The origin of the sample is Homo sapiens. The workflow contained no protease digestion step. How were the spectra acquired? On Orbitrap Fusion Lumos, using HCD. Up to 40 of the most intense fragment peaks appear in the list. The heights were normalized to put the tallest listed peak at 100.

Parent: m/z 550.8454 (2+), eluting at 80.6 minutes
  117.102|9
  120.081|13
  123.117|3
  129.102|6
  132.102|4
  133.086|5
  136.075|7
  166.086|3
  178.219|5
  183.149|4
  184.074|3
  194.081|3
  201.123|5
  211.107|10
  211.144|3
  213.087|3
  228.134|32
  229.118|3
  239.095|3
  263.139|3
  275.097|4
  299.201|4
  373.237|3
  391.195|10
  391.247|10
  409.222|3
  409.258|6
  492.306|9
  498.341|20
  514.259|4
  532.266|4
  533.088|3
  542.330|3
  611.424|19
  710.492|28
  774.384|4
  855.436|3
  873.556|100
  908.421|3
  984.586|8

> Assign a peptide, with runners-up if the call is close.
VQYVLPRLL
Probability correct: 99%
Not ruled out: -

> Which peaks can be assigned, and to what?
  132.102 y1
  136.075 imm. Y
  183.149 internal-LP-CO
  211.107 b2-NH3
  211.144 internal-LP
  228.134 b2
  263.139 internal-YV
  391.195 b3
  498.341 y4
  542.330 precursor-NH3++
  611.424 y5
  710.492 y6
  873.556 y7
  984.586 y8-NH3

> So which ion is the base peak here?
m/z 873.556, ion y7, the last 7 residues (YVLPRLL), charge 1+.

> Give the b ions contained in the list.
b2 and b3.

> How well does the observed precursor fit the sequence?
Error +0.8 ppm vs. calculated m/z 550.8450.

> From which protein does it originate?
Son of sevenless homolog 1 (SOS1, Q07889), residues 335 to 343.